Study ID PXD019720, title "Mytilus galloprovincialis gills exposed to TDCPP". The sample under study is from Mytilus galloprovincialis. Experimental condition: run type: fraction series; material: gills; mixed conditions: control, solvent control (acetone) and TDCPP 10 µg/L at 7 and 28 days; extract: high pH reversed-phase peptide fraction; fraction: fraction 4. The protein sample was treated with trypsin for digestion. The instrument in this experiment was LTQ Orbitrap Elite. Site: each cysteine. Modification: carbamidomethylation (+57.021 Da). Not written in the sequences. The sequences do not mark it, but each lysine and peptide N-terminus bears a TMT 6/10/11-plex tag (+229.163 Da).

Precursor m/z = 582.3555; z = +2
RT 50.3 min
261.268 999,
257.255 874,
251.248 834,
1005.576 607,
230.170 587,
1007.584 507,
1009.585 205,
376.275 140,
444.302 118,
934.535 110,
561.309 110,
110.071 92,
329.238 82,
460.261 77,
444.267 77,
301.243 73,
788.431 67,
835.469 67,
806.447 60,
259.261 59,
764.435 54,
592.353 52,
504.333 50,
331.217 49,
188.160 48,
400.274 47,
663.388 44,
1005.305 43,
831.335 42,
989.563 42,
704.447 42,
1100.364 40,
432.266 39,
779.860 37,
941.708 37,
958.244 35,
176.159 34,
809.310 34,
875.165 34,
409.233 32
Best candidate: VATASEK
Confidence in the match: 0.90
Competing matches: n/a
Elemental formula: C45[13C]8H92N10[15N]2O16
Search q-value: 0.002
Measured neutral mass: 1162.696 Da
Identified fragments: 376.28 y1; 592.35 y3; 663.39 y4; 764.44 y5; 835.47 y6; 329.24 b1; 400.27 b2; 788.43 b6; 409.23 y6-H2O++; 301.24 a1; 230.17 intact tag